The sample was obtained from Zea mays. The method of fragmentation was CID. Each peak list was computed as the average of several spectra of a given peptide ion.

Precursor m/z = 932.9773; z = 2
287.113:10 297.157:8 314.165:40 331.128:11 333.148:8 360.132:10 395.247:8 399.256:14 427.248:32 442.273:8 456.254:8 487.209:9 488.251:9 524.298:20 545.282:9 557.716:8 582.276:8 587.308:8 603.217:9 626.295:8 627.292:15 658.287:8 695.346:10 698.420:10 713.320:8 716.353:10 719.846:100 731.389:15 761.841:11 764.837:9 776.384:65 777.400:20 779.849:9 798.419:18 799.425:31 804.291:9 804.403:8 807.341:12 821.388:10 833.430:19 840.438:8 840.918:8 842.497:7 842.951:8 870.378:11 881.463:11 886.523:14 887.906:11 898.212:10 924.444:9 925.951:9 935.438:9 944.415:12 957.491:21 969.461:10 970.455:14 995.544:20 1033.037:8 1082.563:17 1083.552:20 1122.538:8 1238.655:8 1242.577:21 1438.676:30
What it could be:
  AEILPVC(cam)LVNEVDHEK (99%)
Modifications: carbamidomethylation on C7
Explained intensity: 41%
Backbone bonds with an ion: 7 of 15
Fragment matches: y12++ 719.846 | y13++ 776.384 | b3 314.165 | b4 427.248 | y12 1438.676 | y10 1242.577 | b5 524.298 | b9 995.544 | y5 627.292 | a4 399.256 | y7 870.378 | y8 969.461 | precursor-NH3++ 924.444